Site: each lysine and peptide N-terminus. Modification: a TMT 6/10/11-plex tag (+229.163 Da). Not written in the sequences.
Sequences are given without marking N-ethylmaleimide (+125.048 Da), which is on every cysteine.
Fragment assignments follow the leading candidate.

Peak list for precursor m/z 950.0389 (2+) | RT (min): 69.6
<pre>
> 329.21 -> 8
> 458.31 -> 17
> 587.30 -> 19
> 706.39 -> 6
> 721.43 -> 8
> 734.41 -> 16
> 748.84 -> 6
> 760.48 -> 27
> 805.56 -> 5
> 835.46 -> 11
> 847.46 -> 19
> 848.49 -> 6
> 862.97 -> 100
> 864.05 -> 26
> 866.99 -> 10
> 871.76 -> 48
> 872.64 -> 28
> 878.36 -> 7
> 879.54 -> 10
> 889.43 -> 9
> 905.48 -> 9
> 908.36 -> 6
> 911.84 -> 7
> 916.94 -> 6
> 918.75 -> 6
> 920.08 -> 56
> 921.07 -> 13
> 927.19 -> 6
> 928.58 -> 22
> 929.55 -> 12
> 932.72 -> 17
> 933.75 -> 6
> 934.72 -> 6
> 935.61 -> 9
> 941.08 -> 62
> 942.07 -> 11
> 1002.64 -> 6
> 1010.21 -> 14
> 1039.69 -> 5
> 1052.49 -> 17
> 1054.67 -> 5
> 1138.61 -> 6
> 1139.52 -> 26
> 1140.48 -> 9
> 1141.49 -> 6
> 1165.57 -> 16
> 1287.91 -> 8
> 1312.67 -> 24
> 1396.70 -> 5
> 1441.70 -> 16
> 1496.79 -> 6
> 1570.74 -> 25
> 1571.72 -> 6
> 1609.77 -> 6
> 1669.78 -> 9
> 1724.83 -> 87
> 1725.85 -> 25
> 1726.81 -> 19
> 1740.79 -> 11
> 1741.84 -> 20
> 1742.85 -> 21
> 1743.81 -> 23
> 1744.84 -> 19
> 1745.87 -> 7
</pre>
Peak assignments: 862.97 b10²⁺; 1724.83 b10; 941.08 prec-H2O²⁺; 760.48 y4; 1139.52 b7; 1570.74 y10; 1725.85 b10+i; 1312.67 y8; 587.30 b3; 847.46 b5; 458.31 b2; 1052.49 y6; 1165.57 y7; 1441.70 y9; 734.41 b4; 1140.48 b7+i; 889.43 y5; 329.21 b1; 721.43 y9²⁺; 1609.77 b9; 848.49 b5+i; 748.84 b8²⁺; 1496.79 b8; 706.39 a4; 1571.72 y10+i; 805.56 b9²⁺
Best candidate: VEEFLYEKLDR
Match probability: 99%
Modified residues: only the fixed ones | Formula: C82[13C]8H141N17[15N]2O25 | Mass error: +4.1 ppm | Matched intensity: 52% | Cleavages seen: 10 of 10 | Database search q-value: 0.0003 | Taxon: Mus musculus | Measured neutral mass: 1898.063 Da | Order not fixed by the main ion series: none

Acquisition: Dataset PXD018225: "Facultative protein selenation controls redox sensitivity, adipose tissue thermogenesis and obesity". The sample comes from Mus musculus. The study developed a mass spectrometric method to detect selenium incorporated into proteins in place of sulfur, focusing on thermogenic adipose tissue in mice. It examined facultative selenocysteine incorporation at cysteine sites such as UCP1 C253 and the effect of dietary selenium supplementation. Proteolysis was carried out with trypsin. The mass spectrometer used was LTQ Orbitrap Velos, with CID as the fragmentation method. Expect fragment mass errors of up to 0.5 m/z.